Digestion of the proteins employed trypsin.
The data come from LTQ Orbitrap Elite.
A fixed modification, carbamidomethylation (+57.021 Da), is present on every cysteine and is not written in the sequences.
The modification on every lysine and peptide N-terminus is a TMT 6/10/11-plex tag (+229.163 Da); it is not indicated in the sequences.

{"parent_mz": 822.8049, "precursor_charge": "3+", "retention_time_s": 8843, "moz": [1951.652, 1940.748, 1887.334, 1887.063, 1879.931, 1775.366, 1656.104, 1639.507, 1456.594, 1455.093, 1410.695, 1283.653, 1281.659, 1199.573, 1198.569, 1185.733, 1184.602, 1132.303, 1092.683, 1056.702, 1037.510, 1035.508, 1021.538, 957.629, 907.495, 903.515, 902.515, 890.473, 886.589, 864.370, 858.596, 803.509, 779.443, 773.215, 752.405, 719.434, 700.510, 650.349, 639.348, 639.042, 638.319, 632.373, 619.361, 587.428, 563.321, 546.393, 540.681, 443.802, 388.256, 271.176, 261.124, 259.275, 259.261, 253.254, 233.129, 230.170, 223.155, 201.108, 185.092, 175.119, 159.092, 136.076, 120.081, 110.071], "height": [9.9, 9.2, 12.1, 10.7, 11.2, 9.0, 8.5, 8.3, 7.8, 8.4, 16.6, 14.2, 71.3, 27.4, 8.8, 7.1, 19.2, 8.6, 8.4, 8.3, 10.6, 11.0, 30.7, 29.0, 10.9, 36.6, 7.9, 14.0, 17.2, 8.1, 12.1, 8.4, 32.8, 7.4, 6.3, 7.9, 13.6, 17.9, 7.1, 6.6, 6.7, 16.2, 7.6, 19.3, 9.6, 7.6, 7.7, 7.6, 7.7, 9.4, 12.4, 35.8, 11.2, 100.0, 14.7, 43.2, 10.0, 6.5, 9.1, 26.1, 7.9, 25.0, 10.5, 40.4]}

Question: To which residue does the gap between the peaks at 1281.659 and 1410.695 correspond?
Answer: Taking the difference yields 129.036, in agreement with glutamate (E), residue mass 129.043.

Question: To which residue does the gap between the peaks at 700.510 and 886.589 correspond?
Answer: Subtraction gives 186.079, which matches the residue mass of tryptophan (W) (186.079).

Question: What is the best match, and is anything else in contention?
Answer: KLWAVEPYNQFSGSLIR
ID confidence: confident

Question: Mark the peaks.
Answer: 120.08 -> imm. F; 136.08 -> imm. Y; 159.09 -> imm. W; 175.12 -> y1; 230.17 -> intact tag; 271.18 -> y2-17; 443.80 -> b3^2; 587.43 -> b1; 632.37 -> y6; 700.51 -> b2; 779.44 -> y7; 858.60 -> a3; 886.59 -> b3; 890.47 -> y8-17; 907.50 -> y8; 957.63 -> b4; 1021.54 -> y9; 1056.70 -> b5; 1184.60 -> y10; 1185.73 -> b6; 1281.66 -> y11; 1410.70 -> y12